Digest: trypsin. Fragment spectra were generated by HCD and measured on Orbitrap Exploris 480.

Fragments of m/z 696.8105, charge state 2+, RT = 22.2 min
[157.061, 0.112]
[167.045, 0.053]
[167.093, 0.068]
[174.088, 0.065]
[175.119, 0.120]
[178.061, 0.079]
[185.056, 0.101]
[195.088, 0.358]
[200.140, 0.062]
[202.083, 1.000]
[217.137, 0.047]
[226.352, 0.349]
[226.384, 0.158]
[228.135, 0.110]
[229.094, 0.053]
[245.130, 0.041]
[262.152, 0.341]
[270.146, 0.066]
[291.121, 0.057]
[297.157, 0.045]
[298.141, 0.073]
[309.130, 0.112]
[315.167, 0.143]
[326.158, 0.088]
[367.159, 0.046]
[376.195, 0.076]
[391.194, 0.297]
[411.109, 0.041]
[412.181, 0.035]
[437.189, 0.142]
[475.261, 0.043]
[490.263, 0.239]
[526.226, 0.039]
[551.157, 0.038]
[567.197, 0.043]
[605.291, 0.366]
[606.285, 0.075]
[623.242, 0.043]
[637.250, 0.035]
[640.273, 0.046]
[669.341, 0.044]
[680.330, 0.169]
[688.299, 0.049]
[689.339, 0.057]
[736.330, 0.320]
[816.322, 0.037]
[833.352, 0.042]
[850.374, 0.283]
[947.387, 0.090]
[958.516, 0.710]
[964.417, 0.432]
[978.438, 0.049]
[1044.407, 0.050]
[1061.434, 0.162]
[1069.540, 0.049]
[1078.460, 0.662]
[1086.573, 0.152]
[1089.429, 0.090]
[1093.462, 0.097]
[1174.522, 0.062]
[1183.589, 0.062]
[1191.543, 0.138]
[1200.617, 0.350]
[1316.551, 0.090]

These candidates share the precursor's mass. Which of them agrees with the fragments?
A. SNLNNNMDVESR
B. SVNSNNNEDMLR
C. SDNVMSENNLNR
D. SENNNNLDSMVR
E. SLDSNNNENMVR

Option A, SNLNNNMDVESR. The number of matched b and y ions is 12 for A, 1 for B, 1 for C, 1 for D and 1 for E.

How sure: very strong, 99%
Peak labels: 174.088 (a2) | 175.119 (y1) | 185.056 (b2-NH3) | 200.140 (internal NL-CO) | 202.083 (b2) | 228.135 (internal NL) | 229.094 (internal NN) | 262.152 (y2) | 297.157 (b3-H2O) | 298.141 (b3-NH3) | 315.167 (b3) | 391.194 (y3) | 412.181 (b4-NH3) | 490.263 (y4) | 526.226 (b5-NH3) | 605.291 (y5) | 640.273 (b6-NH3) | 688.299 (precursor-NH3 2+) | 736.330 (y6) | 833.352 (y7-NH3) | 850.374 (y7) | 947.387 (y8-NH3) | 964.417 (y8) | 1061.434 (y9-NH3) | 1078.460 (y9) | 1174.522 (y10-NH3) | 1191.543 (y10)